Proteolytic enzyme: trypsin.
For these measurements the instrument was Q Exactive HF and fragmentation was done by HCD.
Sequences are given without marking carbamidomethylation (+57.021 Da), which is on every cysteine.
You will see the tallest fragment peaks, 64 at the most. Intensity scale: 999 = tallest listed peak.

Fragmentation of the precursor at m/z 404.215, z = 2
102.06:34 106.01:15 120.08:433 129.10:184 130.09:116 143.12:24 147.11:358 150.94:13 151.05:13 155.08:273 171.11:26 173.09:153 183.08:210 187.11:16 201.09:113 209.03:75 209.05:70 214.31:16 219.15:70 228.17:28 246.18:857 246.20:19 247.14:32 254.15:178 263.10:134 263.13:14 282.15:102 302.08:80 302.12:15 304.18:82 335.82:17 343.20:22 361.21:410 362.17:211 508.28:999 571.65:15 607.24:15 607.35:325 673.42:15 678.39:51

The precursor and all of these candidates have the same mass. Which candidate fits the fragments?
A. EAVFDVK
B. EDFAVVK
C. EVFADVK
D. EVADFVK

A
Matching the b and y ions to the spectrum gives 8 for A, 3 for B, 4 for C and 4 for D.

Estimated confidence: almost certain
Marked peaks:
mz,ion
508.28,y4
246.18,y2
120.08,immonium F
361.21,y3
147.11,y1
607.35,y5
362.17,internal VFD
183.08,b2-H2O
129.10,y1-H2O
173.09,a2
263.10,internal FD
130.09,y1-NH3
201.09,b2
282.15,b3-H2O
304.18,y5²⁺
219.15,internal VF-CO
678.39,y6
102.06,a1
247.14,internal VF
228.17,y2-H2O
171.11,internal AV
143.12,internal AV-CO
343.20,y3-H2O